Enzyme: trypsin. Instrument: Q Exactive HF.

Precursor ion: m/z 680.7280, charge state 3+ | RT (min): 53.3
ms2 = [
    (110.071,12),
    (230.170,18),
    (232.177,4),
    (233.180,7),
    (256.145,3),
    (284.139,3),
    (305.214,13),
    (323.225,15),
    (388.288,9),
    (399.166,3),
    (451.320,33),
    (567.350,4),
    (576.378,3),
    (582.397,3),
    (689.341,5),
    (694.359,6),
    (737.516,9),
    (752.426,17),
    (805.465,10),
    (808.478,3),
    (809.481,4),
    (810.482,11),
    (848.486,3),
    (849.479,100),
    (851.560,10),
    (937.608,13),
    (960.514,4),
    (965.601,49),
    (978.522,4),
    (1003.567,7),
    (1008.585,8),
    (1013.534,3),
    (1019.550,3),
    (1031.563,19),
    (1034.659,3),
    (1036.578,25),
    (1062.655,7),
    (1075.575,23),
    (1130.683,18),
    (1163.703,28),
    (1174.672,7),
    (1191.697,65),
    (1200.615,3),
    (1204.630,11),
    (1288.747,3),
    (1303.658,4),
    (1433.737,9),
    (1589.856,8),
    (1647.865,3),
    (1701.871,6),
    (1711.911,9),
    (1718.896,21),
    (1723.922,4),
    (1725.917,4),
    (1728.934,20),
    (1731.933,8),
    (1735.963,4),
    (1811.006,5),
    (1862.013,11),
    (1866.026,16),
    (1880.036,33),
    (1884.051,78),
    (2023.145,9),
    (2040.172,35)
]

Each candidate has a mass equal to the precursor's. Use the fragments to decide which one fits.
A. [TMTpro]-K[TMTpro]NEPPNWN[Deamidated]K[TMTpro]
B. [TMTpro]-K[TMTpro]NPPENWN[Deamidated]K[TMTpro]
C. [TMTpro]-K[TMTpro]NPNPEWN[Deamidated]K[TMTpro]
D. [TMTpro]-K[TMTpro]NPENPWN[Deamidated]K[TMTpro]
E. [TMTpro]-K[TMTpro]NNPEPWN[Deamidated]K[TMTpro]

Choice E ([TMTpro]-K[TMTpro]NNPEPWN[Deamidated]K[TMTpro]). For the b and y ions, the match counts are 7 for A, 7 for B, 9 for C, 9 for D and 13 for E.

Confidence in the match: strong
Fragment annotation: 305.21 tag ion, 399.17 internal-PWN[Deamidated], 451.32 y1, 737.52 b1, 752.43 y3, 849.48 y4, 851.56 b2, 937.61 a3, 960.51 y5-H2O, 965.60 b3, 978.52 y5, 1034.66 a4, 1062.66 b4, 1075.58 y6, 1163.70 a5, 1174.67 b5-NH3, 1191.70 b5, 1288.75 b6, 1303.66 y8, 1589.86 b8, 2040.17 prec